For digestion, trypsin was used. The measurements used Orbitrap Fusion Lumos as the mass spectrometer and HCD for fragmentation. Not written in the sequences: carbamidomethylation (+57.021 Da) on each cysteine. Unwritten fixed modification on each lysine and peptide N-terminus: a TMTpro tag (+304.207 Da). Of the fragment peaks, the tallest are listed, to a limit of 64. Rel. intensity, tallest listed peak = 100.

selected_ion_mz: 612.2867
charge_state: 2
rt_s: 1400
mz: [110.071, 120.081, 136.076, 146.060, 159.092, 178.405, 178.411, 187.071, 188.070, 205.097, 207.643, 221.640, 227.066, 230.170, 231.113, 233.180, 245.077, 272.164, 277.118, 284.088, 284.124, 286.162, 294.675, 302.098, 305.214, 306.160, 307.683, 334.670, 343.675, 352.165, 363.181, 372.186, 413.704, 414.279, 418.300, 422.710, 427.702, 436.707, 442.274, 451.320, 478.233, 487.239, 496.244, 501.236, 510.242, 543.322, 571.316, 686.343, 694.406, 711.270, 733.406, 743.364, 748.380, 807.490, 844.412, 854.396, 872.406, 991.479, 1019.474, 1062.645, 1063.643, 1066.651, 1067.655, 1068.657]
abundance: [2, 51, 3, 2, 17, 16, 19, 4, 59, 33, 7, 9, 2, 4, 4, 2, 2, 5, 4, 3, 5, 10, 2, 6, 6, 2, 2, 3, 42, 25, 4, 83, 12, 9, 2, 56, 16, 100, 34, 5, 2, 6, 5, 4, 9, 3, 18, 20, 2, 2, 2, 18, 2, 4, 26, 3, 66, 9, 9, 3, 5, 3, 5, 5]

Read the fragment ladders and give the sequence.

The neutral mass of the precursor (m/z 612.2867, 2+) is 1222.559 Da.

Series: b; read from: N-terminus; start: a proton (1.007):
b1 442.274: +441.267 = H with the terminal +304.21
b2 571.316: +129.042 = E
b3 686.343: +115.027 = D
b4 743.364: +57.021 = G
b5 872.406: +129.042 = E
b6 1019.474: +147.068 = F
What remains between the final b ion and the whole peptide (MH+, less water)? 186.08 = W

We match the spectrum to HEDGEFW, calculated mass 1222.558 Da.

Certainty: 0.98
Ions assigned: [(110.071, "Imm-H"), (120.081, "Imm-F"), (159.092, "Imm-W"), (187.071, "int GE"), (205.097, "y1"), (227.066, "int ED-18"), (245.077, "int ED"), (277.118, "int EF"), (284.088, "int EDG-18"), (302.098, "int EDG"), (305.214, "whole tag"), (352.165, "y2"), (363.181, "b4-18^2"), (372.186, "b4^2"), (414.279, "a1"), (427.702, "b5-18^2"), (436.707, "b5^2"), (442.274, "b1"), (501.236, "b6-18^2"), (510.242, "b6^2"), (543.322, "a2"), (571.316, "b2"), (686.343, "b3"), (743.364, "b4"), (844.412, "a5"), (854.396, "b5-18"), (872.406, "b5"), (991.479, "a6"), (1019.474, "b6")]